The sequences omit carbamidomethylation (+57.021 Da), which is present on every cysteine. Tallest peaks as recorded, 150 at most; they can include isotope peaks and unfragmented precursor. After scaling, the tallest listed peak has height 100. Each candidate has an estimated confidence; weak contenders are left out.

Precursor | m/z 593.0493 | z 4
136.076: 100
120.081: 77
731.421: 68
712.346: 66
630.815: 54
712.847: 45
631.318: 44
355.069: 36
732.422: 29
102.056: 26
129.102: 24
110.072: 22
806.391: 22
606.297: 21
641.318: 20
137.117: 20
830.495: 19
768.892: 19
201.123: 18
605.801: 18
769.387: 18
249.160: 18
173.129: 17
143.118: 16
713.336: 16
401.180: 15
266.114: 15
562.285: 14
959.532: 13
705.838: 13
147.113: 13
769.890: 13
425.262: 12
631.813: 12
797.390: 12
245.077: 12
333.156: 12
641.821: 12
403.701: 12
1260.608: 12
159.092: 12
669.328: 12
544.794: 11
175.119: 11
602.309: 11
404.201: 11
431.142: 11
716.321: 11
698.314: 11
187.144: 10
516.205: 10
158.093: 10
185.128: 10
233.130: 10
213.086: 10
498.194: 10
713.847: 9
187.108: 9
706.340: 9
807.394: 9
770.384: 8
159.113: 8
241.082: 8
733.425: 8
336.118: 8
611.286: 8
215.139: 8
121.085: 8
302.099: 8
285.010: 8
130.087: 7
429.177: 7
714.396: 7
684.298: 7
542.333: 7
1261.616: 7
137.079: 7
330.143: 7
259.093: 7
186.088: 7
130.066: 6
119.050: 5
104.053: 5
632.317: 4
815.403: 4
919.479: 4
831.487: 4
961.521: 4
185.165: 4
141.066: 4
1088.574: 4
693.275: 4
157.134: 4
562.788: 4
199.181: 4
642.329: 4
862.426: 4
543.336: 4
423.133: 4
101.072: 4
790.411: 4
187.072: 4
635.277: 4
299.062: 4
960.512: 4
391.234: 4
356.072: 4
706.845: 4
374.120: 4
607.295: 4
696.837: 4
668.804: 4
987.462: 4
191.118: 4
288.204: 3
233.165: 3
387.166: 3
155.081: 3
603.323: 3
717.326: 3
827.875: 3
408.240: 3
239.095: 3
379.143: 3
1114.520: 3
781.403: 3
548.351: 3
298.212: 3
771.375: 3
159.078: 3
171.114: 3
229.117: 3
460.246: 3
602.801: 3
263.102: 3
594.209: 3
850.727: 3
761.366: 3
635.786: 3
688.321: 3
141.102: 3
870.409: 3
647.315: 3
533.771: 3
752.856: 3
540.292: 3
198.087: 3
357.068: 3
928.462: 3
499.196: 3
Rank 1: EGPYSISVLYGDEEVPRSPFK (almost certain)
Elemental formula: C108H161N25O35
Mass error: +4.0 ppm
Order taken from the database: E1-G2, P3-V8, P16-S18, P19-F20
Explained peaks: 147.113 is y1+, 391.234 is y3+, 731.421 is y6+, 830.495 is y7+, 959.532 is y8+, 1088.574 is y9+, 544.794 is y9++, 602.309 is y10++, 630.815 is y11++, 712.346 is y12++, 768.892 is y13++, 187.072 is b2+, 129.102 is y1-H2O+, 130.087 is y1-NH3+, 714.396 is y6-NH3+, 266.114 is b3-H2O+, 429.177 is b4-H2O+, 516.205 is b5-H2O+, 716.321 is b7-H2O+, 102.056 is a1+, 159.078 is a2+, 155.081 is int GP, 159.113 is int SV-CO, 173.129 is int SI-CO, 187.108 is int SV, 201.123 is int SI, 229.117 is int EV, 241.082 is int EE-H2O, 245.077 is int DE, 259.093 is int EE, 302.099 is int GDE, 336.118 is int YGD, 374.120 is int DEE, 431.142 is int GDEE, 120.081 is imm F, 136.076 is imm Y, 121.085 is imm F M+1, 137.079 is imm Y M+1, 631.318 is y11++ M+1, 712.847 is y12++ M+1, 717.326 is b7-H2O+ M+1, 732.422 is y6+ M+1, 733.425 is y6+ M+2, 769.387 is y13++ M+1, 769.890 is y13++ M+2

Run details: The sample originates from Homo sapiens. Experimental condition: material: prostate tissue, FFPE radical prostatectomy; extract: whole cell protein extract, FASP digest; method: super-SILAC spike-in, SAX fractionation, Q Exactive. Digestion of the proteins employed trypsin. Precursors were fragmented using HCD.